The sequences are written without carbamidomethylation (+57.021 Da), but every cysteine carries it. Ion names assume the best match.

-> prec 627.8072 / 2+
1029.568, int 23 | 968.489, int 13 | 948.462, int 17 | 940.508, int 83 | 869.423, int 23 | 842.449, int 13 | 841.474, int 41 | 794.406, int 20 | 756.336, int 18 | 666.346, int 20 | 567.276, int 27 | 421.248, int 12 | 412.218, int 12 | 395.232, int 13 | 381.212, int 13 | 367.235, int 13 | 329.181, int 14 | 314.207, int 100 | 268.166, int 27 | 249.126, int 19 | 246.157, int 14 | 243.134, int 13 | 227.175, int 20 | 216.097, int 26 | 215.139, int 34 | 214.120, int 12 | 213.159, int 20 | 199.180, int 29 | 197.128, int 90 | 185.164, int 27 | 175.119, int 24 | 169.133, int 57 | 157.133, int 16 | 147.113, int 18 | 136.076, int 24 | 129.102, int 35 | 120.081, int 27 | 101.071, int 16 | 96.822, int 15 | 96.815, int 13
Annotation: y1 = 147.113 | y3 = 381.212 | y5 = 567.276 | y6 = 666.346 | y7 = 794.406 | b2 = 243.134 | y1-H2O = 129.102 | a2 = 215.139 | imm. Q = 101.071 | imm. F = 120.081
Candidate sequences:
1. ELAM[Oxidation]QVADSFK | 0.99
Mods: oxidation on M4 | Molecular formula: C54H87N13O19S | Mass error: +2.9 ppm | Bonds covered: 6 of 10 | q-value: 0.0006 | Observed mass: 1253.600 Da | Residues the ladder does not order: E1-L2, A3-M4, A7-D8, S9-F10

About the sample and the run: Conditions of this sample: organism: Synechococcus; treatment: cyanophage infection. enzyme=trypsin. The measurements used Q Exactive as the mass spectrometer and HCD for fragmentation.